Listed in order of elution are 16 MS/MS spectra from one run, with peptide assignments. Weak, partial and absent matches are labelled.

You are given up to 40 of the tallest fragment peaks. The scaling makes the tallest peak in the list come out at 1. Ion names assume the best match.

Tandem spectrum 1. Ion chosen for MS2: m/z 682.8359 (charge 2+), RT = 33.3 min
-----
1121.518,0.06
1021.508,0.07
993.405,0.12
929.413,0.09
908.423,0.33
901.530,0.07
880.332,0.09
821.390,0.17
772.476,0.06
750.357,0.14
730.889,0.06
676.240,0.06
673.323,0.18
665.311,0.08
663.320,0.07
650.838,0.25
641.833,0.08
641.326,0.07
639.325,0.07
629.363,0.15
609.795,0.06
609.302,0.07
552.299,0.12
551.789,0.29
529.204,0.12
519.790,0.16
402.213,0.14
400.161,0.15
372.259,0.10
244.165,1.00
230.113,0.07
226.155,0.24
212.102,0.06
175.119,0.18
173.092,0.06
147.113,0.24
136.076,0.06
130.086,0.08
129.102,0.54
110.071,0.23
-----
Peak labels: no assignments
Best candidate: unassigned

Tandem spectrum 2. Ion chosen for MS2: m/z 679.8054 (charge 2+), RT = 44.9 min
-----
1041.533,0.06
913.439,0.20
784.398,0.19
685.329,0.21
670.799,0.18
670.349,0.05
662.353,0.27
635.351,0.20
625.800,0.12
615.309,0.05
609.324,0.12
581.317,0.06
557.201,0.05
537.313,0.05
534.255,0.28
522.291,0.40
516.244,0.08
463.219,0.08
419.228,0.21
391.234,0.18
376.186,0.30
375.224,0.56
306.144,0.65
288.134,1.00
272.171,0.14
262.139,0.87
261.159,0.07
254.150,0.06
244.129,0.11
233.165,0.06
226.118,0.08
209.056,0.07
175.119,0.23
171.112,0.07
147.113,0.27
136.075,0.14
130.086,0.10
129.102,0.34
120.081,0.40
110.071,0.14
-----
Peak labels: 175.119 is y1+ | 685.329 is y5+ | 784.398 is y6+ | 913.439 is y7+ | 1041.533 is y8+ | 557.201 is b4-H2O+ | 670.799 is precursor-H2O++ | 120.081 is immonium F | 136.075 is immonium Y
Best candidate: [Acetyl]-C[Carbamidomethyl]DKEVYFAER
Reliability: 50%

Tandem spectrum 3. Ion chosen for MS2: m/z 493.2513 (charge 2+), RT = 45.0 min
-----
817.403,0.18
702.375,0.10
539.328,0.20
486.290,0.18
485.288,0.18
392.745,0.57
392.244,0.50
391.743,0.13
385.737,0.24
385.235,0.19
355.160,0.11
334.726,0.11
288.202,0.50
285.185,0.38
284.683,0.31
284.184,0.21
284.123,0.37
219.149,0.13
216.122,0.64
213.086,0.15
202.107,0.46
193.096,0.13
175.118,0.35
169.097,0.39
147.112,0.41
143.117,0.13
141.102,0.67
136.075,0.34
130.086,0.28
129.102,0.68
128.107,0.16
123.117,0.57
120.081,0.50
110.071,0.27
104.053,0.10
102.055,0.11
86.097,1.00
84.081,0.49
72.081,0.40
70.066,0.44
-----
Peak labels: 175.118 is y1+ | 288.202 is y2+ | 702.375 is y6+ | 817.403 is y7+ | 169.097 is b2+ | 284.123 is b3+ | 355.160 is b4+ | 70.066 is a1+ | 141.102 is a2+ | 72.081 is immonium V | 86.097 is immonium L/I | 102.055 is immonium E
Best candidate: [Delta:H(2)C(2)]-AADAVEDLR
Reliability: 80%

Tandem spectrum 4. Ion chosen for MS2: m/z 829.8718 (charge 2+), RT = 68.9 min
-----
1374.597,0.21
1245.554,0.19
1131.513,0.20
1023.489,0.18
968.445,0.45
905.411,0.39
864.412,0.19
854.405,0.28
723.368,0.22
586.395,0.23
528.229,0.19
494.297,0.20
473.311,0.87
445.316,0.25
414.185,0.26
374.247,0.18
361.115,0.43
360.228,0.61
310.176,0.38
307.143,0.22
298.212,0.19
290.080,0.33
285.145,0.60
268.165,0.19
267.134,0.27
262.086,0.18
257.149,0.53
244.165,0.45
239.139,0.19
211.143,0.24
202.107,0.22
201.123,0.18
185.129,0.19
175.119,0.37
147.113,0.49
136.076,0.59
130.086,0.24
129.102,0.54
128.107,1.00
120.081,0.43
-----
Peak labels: 147.113 is y1+ | 310.176 is y2+ | 494.297 is y4+ | 723.368 is y6+ | 854.405 is y7+ | 968.445 is y8+ | 1131.513 is y9+ | 1245.554 is y10+ | 1374.597 is y11+ | 285.145 is b2+ | 414.185 is b3+ | 528.229 is b4+ | 129.102 is y1-H2O+ | 130.086 is y1-NH3+ | 267.134 is b2-H2O+ | 128.107 is a1+ | 257.149 is a2+ | 185.129 is internal-AL | 361.115 is internal-MND | 136.076 is immonium Y
Best candidate: [Acetyl]-LEENYNMNDALYK
Reliability: 80%

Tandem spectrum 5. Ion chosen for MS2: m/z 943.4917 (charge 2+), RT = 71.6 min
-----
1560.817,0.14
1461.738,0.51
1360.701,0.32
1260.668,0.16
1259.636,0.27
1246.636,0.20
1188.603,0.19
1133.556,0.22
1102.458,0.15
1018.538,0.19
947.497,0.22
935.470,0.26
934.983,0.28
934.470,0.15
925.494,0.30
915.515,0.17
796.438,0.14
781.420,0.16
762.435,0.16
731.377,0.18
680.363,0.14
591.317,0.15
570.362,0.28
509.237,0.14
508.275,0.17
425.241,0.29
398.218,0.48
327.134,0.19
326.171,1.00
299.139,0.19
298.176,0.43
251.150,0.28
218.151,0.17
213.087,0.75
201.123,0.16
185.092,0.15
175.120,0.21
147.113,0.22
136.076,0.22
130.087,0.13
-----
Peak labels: 147.113 is y1+ | 218.151 is y2+ | 1188.603 is y10+ | 1259.636 is y11+ | 1360.701 is y12+ | 1461.738 is y13+ | 731.377 is y13++ | 1560.817 is y14+ | 213.087 is b2+ | 326.171 is b3+ | 425.241 is b4+ | 130.087 is y1-NH3+ | 201.123 is y2-NH3+ | 508.275 is b5-H2O+ | 680.363 is b7-H2O+ | 185.092 is a2+ | 298.176 is a3+ | 934.470 is precursor-H2O++ | 934.983 is precursor-NH3++
Best candidate: [Delta:H(2)C(2)]-EGIVTTAEQDIKEDIAK
Reliability: 90%
Calculated monoisotopic mass: 1884.9680 Da
From protein: Heat shock protein 75 kDa, mitochondrial (Trap1, Q9CQN1)
Residues the ladder does not order: E1-G2, E8-I15

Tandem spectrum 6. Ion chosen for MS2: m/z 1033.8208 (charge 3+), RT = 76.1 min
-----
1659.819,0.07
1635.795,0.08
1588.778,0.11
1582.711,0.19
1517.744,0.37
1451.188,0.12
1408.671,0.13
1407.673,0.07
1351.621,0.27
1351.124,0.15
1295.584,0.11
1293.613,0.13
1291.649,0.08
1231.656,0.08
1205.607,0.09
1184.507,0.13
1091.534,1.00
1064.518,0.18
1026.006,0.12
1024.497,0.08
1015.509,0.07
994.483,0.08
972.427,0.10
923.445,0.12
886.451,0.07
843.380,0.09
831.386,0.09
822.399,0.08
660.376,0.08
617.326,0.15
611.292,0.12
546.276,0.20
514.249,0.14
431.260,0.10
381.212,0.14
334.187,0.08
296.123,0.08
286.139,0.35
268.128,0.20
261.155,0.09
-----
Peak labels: 261.155 is y2+ | 431.260 is y4+ | 822.399 is y7+ | 923.445 is y8+ | 994.483 is y9+ | 1091.534 is y10+ | 546.276 is y10++ | 1291.649 is y12+ | 1517.744 is y14+ | 1588.778 is y15+ | 1659.819 is y16+ | 1064.518 is y20++ | 1293.613 is y24++ | 1351.124 is y25++ | 1407.673 is y26++ | 1451.188 is y27++ | 286.139 is b3+ | 514.249 is b5+ | 843.380 is b8+ | 972.427 is b9+ | 1582.711 is b15+ | 268.128 is b3-H2O+ | 381.212 is b4-H2O+ | 831.386 is b16-H2O++ | 611.292 is internal-PYAHAA | 1351.621 is y25++ M+1
Best candidate: [Delta:H(2)C(2)]-TASIDSNQEPYAHAAPESIPATFEDAVNK
Reliability: 85%
Calculated monoisotopic mass: 3098.4469 Da
From protein: NAD-dependent malic enzyme, mitochondrial (Me2, Q99KE1)
Residues the ladder does not order: T1-A2, S6-Q8, P10-H13, P16-E17, S18-I19, F23-D25, A26-V27, N28-K29

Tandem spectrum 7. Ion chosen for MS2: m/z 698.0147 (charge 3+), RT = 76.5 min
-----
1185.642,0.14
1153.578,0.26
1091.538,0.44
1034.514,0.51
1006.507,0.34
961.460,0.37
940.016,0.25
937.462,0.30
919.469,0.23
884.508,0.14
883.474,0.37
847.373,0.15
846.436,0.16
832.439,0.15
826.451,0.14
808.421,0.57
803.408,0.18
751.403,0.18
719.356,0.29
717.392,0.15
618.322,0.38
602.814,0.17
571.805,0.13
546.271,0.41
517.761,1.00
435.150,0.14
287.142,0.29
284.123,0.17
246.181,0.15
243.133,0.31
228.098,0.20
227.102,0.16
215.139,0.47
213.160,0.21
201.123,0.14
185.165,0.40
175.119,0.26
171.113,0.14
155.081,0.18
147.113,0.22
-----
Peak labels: 175.119 is y1+ | 618.322 is y5+ | 717.392 is y6+ | 846.436 is y7+ | 961.460 is y8+ | 228.098 is b2+ | 803.408 is b7+
Best candidate: [Delta:H(2)C(2)]-SNPVHEIQSLDEVTNLDR
Reliability: 35%

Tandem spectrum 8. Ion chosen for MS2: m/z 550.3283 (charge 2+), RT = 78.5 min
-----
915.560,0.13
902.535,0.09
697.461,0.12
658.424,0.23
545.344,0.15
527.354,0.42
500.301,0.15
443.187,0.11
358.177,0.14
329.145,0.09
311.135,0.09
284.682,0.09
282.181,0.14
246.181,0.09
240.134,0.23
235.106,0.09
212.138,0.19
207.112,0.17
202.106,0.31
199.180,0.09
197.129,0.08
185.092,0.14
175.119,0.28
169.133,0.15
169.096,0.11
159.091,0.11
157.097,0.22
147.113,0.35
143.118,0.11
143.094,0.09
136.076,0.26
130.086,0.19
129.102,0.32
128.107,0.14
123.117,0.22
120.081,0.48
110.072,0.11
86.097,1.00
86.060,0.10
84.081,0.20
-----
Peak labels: 175.119 is y1+ | 545.344 is y5+ | 658.424 is y6+ | 915.560 is y9+ | 185.092 is b2+ | 329.145 is b4+ | 311.135 is b4-H2O+ | 86.060 is a1+ | 157.097 is a2+ | 86.097 is immonium L/I
Best candidate: [Acetyl]-AASGLLSIGLR
Reliability: 85%
Calculated monoisotopic mass: 1098.6397 Da
From protein: Medium-chain acyl-CoA ligase ACSF2, mitochondrial (Acsf2, Q8VCW8)
Residues the ladder does not order: A1-A2, S3-G4, S7-L10

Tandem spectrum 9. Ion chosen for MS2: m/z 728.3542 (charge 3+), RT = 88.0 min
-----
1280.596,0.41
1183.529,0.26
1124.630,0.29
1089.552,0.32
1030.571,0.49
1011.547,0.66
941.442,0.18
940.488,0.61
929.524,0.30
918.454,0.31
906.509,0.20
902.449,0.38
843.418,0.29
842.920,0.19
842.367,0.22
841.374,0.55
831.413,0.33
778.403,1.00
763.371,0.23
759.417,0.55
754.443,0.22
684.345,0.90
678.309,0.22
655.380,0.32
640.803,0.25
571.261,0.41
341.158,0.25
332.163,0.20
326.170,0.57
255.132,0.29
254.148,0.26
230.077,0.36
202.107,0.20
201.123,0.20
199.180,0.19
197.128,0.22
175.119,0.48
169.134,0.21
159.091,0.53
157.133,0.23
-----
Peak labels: 678.309 is y5+ | 841.374 is y6+ | 1280.596 is y10+ | 640.803 is y10++ | 571.261 is b6+ | 684.345 is b7+ | 831.413 is b8+ | 902.449 is b9+ | 341.158 is internal-PGW | 159.091 is immonium W
Best candidate: HGFSAALFAPGWVYEC[Carbamidomethyl]LEK at M+1
Reliability: 90%
Calculated monoisotopic mass: 2181.0353 Da
From protein: Cytosolic endo-beta-N-acetylglucosaminidase (Engase, Q8BX80)
Residues the ladder does not order: H1-A6, P10-V13, E15-K19

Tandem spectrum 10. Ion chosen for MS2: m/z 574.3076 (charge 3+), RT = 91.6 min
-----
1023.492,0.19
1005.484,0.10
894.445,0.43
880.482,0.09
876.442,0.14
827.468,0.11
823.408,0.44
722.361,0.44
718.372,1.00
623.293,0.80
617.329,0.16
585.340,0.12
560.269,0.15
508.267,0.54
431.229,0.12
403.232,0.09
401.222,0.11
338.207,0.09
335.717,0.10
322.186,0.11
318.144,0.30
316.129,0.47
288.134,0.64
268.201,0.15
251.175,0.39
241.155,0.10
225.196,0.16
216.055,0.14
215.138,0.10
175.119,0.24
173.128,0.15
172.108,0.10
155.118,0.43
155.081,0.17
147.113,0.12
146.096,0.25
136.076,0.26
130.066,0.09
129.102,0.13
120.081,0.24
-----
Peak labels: 175.119 is y1+ | 322.186 is y2+ | 508.267 is y3+ | 623.293 is y4+ | 722.361 is y5+ | 823.408 is y6+ | 894.445 is y7+ | 1023.492 is y8+ | 268.201 is b2+ | 585.340 is b5+ | 827.468 is b7+ | 876.442 is y7-H2O+ | 1005.484 is y8-H2O+ | 251.175 is b2-NH3+ | 155.081 is internal-PG | 318.144 is internal-PGY | 431.229 is internal-PGYL | 560.269 is internal-PGYLE | 120.081 is immonium F | 136.076 is immonium Y
Best candidate: [Delta:H(2)C(2)]-LKPGYLEATVDWFR
Reliability: 80%

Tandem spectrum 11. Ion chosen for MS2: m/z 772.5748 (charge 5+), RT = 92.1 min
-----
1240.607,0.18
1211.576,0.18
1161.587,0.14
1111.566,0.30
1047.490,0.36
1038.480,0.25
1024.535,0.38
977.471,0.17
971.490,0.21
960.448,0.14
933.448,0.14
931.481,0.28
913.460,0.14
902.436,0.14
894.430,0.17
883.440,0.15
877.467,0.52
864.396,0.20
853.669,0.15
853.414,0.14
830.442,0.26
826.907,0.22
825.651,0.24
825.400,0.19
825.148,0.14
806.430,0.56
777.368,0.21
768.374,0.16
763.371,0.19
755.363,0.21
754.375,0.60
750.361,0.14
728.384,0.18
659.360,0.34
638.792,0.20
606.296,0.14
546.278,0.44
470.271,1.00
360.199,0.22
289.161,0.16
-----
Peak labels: 864.396 is y8+ | 977.471 is y9+ | 1211.576 is y11+ | 606.296 is y11++ | 777.368 is y14++ | 826.907 is y15++ | 883.440 is y16++ | 933.448 is b17++ | 1047.490 is b19++ | 960.448 is y9-NH3+ | 768.374 is y14-H2O++ | 1038.480 is b19-H2O++
Best candidate: EGVYITEEIHNTGLLSALDLVEVNPHLATSEEEAK plus a calcium ion in place of two protons (+37.947 Da), site not determined
Reliability: 40%

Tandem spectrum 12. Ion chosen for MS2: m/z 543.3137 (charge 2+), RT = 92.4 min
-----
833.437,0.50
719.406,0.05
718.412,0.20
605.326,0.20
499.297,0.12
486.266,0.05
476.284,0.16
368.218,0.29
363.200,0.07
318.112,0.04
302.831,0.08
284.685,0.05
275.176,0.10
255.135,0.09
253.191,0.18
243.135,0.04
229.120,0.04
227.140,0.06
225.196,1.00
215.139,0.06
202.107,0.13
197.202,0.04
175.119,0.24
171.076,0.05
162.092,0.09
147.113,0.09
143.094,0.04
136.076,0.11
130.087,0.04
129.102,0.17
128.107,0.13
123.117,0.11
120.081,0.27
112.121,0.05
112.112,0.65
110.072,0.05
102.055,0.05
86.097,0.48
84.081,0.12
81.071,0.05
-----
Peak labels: 175.119 is y1+ | 363.200 is y3+ | 476.284 is y4+ | 605.326 is y5+ | 718.412 is y6+ | 833.437 is y7+ | 253.191 is b2+ | 368.218 is b3+ | 112.112 is a1+ | 225.196 is a2+ | 215.139 is internal-LT | 229.120 is internal-LD | 243.135 is internal-LE | 86.097 is immonium L/I | 102.055 is immonium E
Best candidate: [Delta:H(2)C(2)]-LLDLELTSR
Reliability: 80%

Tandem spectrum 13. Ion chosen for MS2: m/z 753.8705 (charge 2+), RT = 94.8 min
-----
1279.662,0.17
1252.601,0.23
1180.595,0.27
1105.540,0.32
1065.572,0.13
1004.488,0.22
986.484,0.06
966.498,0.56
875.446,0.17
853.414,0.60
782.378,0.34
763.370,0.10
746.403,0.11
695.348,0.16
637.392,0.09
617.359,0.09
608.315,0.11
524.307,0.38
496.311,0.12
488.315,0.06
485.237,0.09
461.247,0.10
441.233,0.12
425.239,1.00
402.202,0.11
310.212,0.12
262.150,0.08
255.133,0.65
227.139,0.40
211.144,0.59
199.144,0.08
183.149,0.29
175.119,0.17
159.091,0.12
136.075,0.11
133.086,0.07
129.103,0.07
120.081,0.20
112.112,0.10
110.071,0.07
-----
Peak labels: 175.119 is y1+ | 262.150 is y2+ | 488.315 is y4+ | 617.359 is y5+ | 746.403 is y6+ | 875.446 is y7+ | 1004.488 is y8+ | 1105.540 is y9+ | 1252.601 is y10+ | 255.133 is b2+ | 402.202 is b3+ | 986.484 is y8-H2O+ | 485.237 is b4-H2O+ | 112.112 is a1+ | 227.139 is a2+ | 120.081 is immonium F
Best candidate: [Delta:H(2)C(2)]-LDFTEEEELLSR
Reliability: 80%

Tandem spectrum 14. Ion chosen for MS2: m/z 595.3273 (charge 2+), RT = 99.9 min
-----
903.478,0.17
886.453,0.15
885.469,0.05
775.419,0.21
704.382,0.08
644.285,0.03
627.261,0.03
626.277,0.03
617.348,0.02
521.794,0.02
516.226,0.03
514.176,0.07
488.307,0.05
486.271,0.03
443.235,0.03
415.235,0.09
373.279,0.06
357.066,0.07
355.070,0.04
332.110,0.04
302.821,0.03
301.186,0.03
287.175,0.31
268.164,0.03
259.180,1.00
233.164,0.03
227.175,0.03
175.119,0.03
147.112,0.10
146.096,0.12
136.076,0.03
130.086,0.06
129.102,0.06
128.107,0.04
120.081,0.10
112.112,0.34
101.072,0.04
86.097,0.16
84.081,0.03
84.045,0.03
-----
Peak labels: 147.112 is y1+ | 373.279 is y3+ | 488.307 is y4+ | 617.348 is y5+ | 704.382 is y6+ | 775.419 is y7+ | 903.478 is y8+ | 287.175 is b2+ | 415.235 is b3+ | 486.271 is b4+ | 129.102 is y1-H2O+ | 130.086 is y1-NH3+ | 885.469 is y8-H2O+ | 886.453 is y8-NH3+ | 443.235 is y8-H2O++ | 146.096 is a1+ | 259.180 is a2+ | 227.175 is internal-LL | 332.110 is internal-SED | 84.045 is immonium E-H2O | 84.081 is immonium K-NH3 | 86.097 is immonium L/I | 101.072 is immonium Q | 120.081 is immonium F
Best candidate: [Delta:H(2)C(2)]-FLQASEDLLK
Reliability: 55%

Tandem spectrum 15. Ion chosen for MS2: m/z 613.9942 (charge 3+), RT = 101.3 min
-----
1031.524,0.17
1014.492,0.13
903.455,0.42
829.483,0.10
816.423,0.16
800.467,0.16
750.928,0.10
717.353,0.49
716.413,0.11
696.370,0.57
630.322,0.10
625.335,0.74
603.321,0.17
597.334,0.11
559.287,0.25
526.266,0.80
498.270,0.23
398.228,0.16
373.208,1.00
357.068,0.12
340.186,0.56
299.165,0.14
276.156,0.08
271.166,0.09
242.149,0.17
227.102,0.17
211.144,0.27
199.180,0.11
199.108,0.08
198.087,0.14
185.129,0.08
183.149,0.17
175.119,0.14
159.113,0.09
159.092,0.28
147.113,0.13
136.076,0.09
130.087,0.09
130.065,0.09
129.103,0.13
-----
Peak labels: 147.113 is y1+ | 276.156 is y2+ | 373.208 is y3+ | 559.287 is y4+ | 630.322 is y5+ | 717.353 is y6+ | 816.423 is y7+ | 903.455 is y8+ | 211.144 is b2+ | 340.186 is b3+ | 526.266 is b4+ | 625.335 is b5+ | 696.370 is b6+ | 129.103 is y1-H2O+ | 130.087 is y1-NH3+ | 130.065 is y2-NH3++ | 1014.492 is y9-NH3+ | 183.149 is a2+ | 498.270 is a4+ | 597.334 is a5+ | 185.129 is internal-AI | 199.108 is internal-PE-CO | 227.102 is internal-PE | 242.149 is internal-IQ | 159.092 is immonium W
Best candidate: [Delta:H(2)C(2)]-LAEWVAIQSVSAWPEK
Reliability: 90%
Calculated monoisotopic mass: 1838.9567 Da
From protein: Cytosolic non-specific dipeptidase (Cndp2, Q9D1A2)
Residues the ladder does not order: L1-A2, I7-Q8

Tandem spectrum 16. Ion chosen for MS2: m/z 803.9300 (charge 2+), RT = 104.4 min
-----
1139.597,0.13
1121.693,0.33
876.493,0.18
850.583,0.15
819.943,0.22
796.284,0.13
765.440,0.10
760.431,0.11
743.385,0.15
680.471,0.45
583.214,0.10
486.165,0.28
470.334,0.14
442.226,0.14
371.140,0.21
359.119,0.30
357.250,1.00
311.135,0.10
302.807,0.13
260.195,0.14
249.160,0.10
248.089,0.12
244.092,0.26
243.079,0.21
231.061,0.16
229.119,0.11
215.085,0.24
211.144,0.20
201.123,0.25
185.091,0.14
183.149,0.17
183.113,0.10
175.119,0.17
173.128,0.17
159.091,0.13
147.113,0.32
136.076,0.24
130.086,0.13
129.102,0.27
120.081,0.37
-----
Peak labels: 147.113 is y1+ | 260.195 is y2+ | 357.250 is y3+ | 470.334 is y4+ | 680.471 is y6+ | 850.583 is y8+ | 1121.693 is y11+ | 243.079 is b2+ | 371.140 is b3+ | 486.165 is b4+ | 583.214 is b5+ | 129.102 is y1-H2O+ | 130.086 is y1-NH3+ | 215.085 is a2+ | 183.149 is internal-LP-CO | 185.091 is internal-PS | 211.144 is internal-LP | 244.092 is internal-QD | 442.226 is internal-PSSGL
Best candidate: C[Pyro-carbamidomethyl]VQDPSSGLPLLPLK
Reliability: 75%

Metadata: The biological source of the sample is Mus musculus. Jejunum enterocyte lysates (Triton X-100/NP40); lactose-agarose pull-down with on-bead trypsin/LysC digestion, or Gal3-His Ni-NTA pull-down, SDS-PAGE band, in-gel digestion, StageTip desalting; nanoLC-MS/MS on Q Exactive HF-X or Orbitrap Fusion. Experimental condition: strain: C57BL/6; material: jejunum enterocytes. Cleaved with trypsin. Ions fragmented via HCD.